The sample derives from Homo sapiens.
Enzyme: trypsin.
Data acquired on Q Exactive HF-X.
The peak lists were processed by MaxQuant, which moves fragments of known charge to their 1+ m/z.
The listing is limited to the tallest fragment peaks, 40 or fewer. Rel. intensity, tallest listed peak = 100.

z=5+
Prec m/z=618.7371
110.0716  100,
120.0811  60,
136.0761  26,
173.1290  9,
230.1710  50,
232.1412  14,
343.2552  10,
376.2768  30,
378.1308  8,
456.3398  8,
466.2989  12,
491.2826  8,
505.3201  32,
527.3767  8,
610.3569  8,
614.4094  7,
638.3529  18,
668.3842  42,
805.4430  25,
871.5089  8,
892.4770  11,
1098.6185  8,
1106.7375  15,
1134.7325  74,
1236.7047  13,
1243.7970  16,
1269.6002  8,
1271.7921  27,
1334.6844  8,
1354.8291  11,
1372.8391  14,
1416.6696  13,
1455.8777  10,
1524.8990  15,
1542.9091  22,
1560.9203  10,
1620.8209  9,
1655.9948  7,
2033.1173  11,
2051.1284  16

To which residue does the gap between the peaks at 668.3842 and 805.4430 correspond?
Gap: 137.0588 | Match: histidine (H) | Residue mass: 137.0589

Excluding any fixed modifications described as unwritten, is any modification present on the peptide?
Yes, it has a TMT 6/10/11-plex tag on the N-terminus, a TMT 6/10/11-plex tag on K6 and a TMT 6/10/11-plex tag on K20.

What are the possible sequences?
[+229.1629]-IIASYK[+229.1629]HTTSIFDDFSHYEK[+229.1629]
Match probability: 99%

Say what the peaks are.
376.2768 = y(1); 505.3201 = y(2); 668.3842 = y(3); 805.4430 = y(4); 892.4770 = y(5); 1269.6002 = y(8); 1416.6696 = y(9); 343.2552 = b(1); 456.3398 = b(2); 527.3767 = b(3); 614.4094 = b(4); 1134.7325 = b(6); 1271.7921 = b(7); 1372.8391 = b(8); 1560.9203 = b(10); 2051.1284 = b(14); 1354.8291 = b(8)-H2O; 1455.8777 = b(9)-H2O; 1542.9091 = b(10)-H2O; 1655.9948 = b(11)-H2O; 2033.1173 = b(14)-H2O; 1106.7375 = a(6); 1243.7970 = a(7); 378.1308 = FDD internal; 110.0716 = imm(H); 120.0811 = imm(F); 136.0761 = imm(Y); 230.1710 = whole tag

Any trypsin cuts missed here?
missed=1; after K6.

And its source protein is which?
YTH domain-containing family protein 2 (YTHDF2, Q9Y5A9), residues 543 to 562.